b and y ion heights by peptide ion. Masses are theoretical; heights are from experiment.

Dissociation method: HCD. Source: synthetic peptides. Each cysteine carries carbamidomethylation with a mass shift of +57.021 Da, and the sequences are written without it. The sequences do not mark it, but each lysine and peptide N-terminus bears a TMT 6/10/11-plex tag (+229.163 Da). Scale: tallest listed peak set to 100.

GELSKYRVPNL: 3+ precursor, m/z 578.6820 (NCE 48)
132.102	10	y1
246.145	19	y2
287.192	23	b1
343.198	40	y3
416.234	93	b2
442.266	7	y4
487.308	100	b5^2+
529.318	36	b3
568.839	35	b6^2+
603.364	11	y8^2+
616.350	27	b4
659.906	3	y9^2+
761.430	8	y6

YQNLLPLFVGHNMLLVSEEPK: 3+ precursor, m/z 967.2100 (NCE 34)
376.276	7	y1
393.234	7	b1
473.328	100	y2
521.292	4	b2
602.371	21	y3
635.335	11	b3
731.414	16	y4
748.419	27	b4
756.432	21	b11^2+
763.416	8	y11^2+
791.927	4	y12^2+
813.454	66	b12^2+
818.446	75	y5
841.461	2	y13^2+
861.503	81	b5
878.974	49	b13^2+
917.514	48	y6
935.516	45	b14^2+
958.556	2	b6
992.058	23	b15^2+
1020.063	5	y16^2+
1030.598	34	y7
1041.592	12	b16^2+
1071.640	15	b7
1076.605	4	y17^2+
1085.108	1	b17^2+
1143.682	15	y8
1149.630	2	b18^2+
1214.151	4	b19^2+
1218.708	12	b8
1274.723	10	y9
1317.777	13	b9
1374.798	14	b10
1388.766	9	y10
1511.857	1	b11
1525.825	1	y11
1582.846	3	y12

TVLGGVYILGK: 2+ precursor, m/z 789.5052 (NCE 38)
331.218	100	b1
376.276	33	y1
430.286	80	b2
433.297	71	y2
543.370	37	b3
546.381	45	y3
600.392	14	b4
657.413	25	b5
659.465	16	y4
756.482	27	b6
822.529	19	y5
919.545	24	b7
921.597	5	y6
978.619	7	y7
1032.629	15	b8
1035.640	19	y8
1145.713	7	b9
1148.724	11	y9
1202.735	2	b10
1247.792	5	y10

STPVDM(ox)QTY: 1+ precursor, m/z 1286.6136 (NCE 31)
317.202	12	b1
418.250	38	b2
614.371	22	b4
729.398	100	b5
869.371	7	y7
876.433	5	b6
970.419	2	y8
1004.492	5	b7
1105.540	3	b8

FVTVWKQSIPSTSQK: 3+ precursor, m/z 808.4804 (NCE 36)
376.276	33	y1
377.239	17	b1
438.753	3	y6^2+
476.307	14	b2
504.334	6	y2
577.355	14	b3
591.366	10	y3
610.384	11	b6^2+
674.413	29	b7^2+
676.423	17	b4
692.414	10	y4
717.929	57	b8^2+
774.471	40	b9^2+
779.446	11	y5
781.469	6	y10^2+
862.502	5	b5
874.509	10	y11^2+
876.499	100	y6
974.567	6	y13^2+
989.583	10	y7
1024.101	6	y14^2+
1076.615	11	y8
1204.673	8	y9
1434.851	3	b8

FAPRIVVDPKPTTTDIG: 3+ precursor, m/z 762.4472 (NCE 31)
189.123	1	y2
351.218	3	b4^2+
377.239	2	b1
448.276	2	b2
506.829	2	b7^2+
564.342	100	b8^2+
704.346	3	y7
791.498	4	b10^2+
1049.109	2	b15^2+
1127.677	3	b8
1158.657	16	y9